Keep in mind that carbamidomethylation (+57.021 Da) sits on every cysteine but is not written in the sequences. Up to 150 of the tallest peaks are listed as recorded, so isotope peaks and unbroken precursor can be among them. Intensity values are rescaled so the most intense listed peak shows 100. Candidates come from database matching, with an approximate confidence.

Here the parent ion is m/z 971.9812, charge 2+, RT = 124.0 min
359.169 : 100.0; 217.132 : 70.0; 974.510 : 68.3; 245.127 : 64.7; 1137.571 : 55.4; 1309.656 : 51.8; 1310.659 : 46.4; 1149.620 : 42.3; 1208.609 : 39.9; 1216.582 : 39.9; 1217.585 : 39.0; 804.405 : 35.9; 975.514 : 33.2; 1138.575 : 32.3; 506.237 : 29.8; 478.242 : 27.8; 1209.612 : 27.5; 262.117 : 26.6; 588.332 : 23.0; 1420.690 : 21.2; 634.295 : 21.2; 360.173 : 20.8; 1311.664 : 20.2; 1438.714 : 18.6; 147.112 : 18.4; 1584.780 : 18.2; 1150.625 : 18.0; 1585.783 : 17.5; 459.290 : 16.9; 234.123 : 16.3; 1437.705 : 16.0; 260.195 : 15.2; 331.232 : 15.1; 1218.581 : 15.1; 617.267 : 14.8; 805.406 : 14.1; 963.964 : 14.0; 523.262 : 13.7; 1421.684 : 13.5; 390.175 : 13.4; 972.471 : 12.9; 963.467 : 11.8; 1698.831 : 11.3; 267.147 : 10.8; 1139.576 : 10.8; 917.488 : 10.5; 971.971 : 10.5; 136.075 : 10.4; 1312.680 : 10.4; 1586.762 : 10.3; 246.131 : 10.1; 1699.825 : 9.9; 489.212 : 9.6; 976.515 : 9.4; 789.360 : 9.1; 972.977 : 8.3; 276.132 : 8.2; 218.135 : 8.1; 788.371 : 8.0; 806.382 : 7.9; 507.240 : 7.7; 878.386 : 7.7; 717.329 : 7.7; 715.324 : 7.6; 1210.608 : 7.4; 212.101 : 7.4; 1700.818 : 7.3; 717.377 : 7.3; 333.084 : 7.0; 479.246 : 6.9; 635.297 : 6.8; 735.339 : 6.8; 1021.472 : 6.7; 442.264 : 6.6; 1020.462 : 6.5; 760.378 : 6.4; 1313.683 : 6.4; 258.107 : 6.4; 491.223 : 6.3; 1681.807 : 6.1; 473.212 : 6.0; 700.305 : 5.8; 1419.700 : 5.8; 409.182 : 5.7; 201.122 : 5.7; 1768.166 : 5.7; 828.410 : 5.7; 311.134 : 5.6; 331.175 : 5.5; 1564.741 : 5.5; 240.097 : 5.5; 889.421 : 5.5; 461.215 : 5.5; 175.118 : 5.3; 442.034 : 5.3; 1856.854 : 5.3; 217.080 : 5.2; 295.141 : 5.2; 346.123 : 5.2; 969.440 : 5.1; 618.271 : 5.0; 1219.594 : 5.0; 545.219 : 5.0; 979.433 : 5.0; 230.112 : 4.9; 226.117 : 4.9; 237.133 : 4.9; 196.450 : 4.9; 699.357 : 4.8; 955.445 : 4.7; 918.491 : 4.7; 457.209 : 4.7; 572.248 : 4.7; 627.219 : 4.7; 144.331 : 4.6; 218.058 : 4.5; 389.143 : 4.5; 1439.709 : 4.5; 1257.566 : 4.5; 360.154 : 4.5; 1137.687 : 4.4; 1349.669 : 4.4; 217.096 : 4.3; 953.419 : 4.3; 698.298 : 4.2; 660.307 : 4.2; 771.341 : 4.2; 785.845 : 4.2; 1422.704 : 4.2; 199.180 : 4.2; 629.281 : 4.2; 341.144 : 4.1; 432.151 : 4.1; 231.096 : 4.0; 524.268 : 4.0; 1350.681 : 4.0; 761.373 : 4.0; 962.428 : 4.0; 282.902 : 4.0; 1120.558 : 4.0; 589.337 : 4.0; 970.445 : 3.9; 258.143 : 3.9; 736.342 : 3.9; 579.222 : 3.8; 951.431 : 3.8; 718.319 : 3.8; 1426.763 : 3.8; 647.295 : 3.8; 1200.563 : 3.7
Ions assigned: 147.112 y1 +K, 260.195 y2 +L, 331.232 y3 +A, 459.290 y4 +Q, 588.332 y5 +E, 717.377 y6 +E, 804.405 y7 +S, 917.488 y8 +L, 974.510 y9 +G, 1137.571 y10 +Y, 1208.609 y11 +A, 1309.656 y12 +T, 1437.705 y13 +Q, 1584.780 y14 +F, 1698.831 y15 +N, 245.127 b2 +PF, 359.169 b3 +N, 506.237 b4 +F, 634.295 b5 +Q, 735.339 b6 +T, 806.382 b7 +A, 969.440 b8 +Y, 442.264 y4-NH3, 699.357 y6-H2O, 1419.700 y13-H2O, 1420.690 y13-NH3, 1681.807 y15-NH3, 489.212 b4-NH3, 617.267 b5-NH3, 717.329 b6-H2O, 718.319 b6-NH3, 788.371 b7-H2O, 789.360 b7-NH3, 951.431 b8-H2O, 217.132 a2, 331.175 a3, 478.242 a4, 963.467 precursor-NH3++, 971.971 precursor++, 201.122 internal LS, 212.101 internal QT-H2O, 217.080 internal SE, 230.112 internal QT, 234.123 internal FN-CO, 240.097 internal EQ-H2O, 258.107 internal EQ, 258.143 internal GLS, 262.117 internal FN, 276.132 internal FQ, 346.123 internal SEE, 390.175 internal NFQ, 409.182 internal FNF, 491.223 internal NFQT, 136.075 Y immonium, 218.135 a2 M+1, 246.131 b2 M+1, 360.173 b3 M+1, 479.246 a4 M+1, 507.240 b4 M+1, 589.337 y5 M+1, 618.271 b5-NH3 M+1, 635.297 b5 M+1, 736.342 b6 M+1, 805.406 y7 M+1, 918.491 y8 M+1, 963.964 precursor-NH3++ M+1, 970.445 b8 M+1, 972.471 precursor++ M+1, 972.977 precursor++ M+2, 975.514 y9 M+1, 976.515 y9 M+2, 1138.575 y10 M+1, 1139.576 y10 M+2, 1209.612 y11 M+1, 1210.608 y11 M+2, 1310.659 y12 M+1, 1311.664 y12 M+2, 1421.684 y13-NH3 M+1, 1438.714 y13 M+1, 1439.709 y13 M+2, 1585.783 y14 M+1, 1699.825 y15 M+1, 1700.818 y15 M+2
Matches:
1. PFNFQTAYGLSEEQALK	99%
Modifications: none; Elemental formula: C89H131N21O28; Precursor error: +0.3 ppm; Intensity explained: 74%; Bond coverage: 15 of 16; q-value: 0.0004; Species: Sparus aurata; Observed mass: 1941.948 Da; Order not shown by the fragments: P1-F2

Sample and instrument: The sample analysed here came from Sparus aurata. The sample: material: skin mucus; treatment: repeated net-handling. Proteolysis: trypsin. Measured on Q Exactive.